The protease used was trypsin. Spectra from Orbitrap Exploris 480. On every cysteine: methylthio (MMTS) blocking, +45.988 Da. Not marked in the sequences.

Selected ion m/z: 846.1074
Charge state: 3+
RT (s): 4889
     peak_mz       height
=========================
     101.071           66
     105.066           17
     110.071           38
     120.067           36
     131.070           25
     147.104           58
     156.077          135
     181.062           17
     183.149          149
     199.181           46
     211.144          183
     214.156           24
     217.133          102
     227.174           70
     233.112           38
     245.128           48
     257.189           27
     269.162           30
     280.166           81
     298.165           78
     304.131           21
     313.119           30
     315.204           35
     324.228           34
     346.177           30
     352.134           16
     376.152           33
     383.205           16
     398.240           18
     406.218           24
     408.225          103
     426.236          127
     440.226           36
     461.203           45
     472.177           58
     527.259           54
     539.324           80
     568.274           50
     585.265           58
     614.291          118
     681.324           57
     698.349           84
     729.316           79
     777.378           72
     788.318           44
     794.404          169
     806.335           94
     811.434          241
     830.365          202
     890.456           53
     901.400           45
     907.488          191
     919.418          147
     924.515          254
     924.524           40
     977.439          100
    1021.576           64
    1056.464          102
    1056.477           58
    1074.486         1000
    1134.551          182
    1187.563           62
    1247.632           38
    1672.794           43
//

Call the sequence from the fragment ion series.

The precursor has m/z 846.1074 and charge 3+, which gives a neutral mass of 2535.300 Da.

y-ion ladder, read starting at the C-terminus, from H2O plus a proton (19.018):
y1 156.077: +137.059 = H
y2 269.162: +113.085 = L/I
y3 383.205: +114.043 = N
y4 440.226: +57.021 = G
y5 527.259: +87.033 = S
y6 614.291: +87.032 = S
y7 729.316: +115.025 = D
y8 830.365: +101.049 = T
y9 977.439: +147.074 = F
y10 1074.486: +97.047 = P
y11 1187.563: +113.077 = L/I
Intact peptide (MH+) less the final y ion: 1348.74 = a stretch of undetermined residues

b ladder (N-terminus first), start = proton (1.007):
b2 227.174: +226.167 = tentatively L/I + L/I
b(n) 811.434: +584.260 = a stretch of undetermined residues
b(n) 924.515: +113.081 = L/I
b(n) 1021.576: +97.061 = P

Joining the ladders at b 1021.576 and y 1187.563: 328.18 = a stretch of undetermined residues

These singly charged ions give only part of the sequence: <gap 226.167><gap 584.260>LP<gap 328.18>LPFTDSSGNLH. L = Leu or Ile.

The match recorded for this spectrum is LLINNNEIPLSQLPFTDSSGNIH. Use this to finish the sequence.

226.167 = LL (calculated 226.168)
584.260 = INNNE (calculated 584.255)
328.18 = LSQ (calculated 328.175)
Total: 2535.297 Da calculated, 2535.300 Da from the precursor.

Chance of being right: 0.99
Peak assignments: y1 at 156.077, y2 at 269.162, y3 at 383.205, y4 at 440.226, y5 at 527.259, y6 at 614.291, y7 at 729.316, y8 at 830.365, y9 at 977.439, y10 at 1074.486, y11 at 1187.563, b2 at 227.174, b7 at 811.434, b8 at 924.515, b9 at 1021.576, y10-H2O at 1056.477, b7-NH3 at 794.404, b8-NH3 at 907.488, a2 at 199.181, int. IP-CO at 183.149, int. IP at 211.144, int. PF-CO at 217.133, int. PF at 245.128, int. IPL at 324.228, int. PFT at 346.177, int. PLSQ at 426.236, int. PFTD at 461.203, int. NNNE at 472.177, int. PLSQL at 539.324, Imm-Q at 101.071, Imm-H at 110.071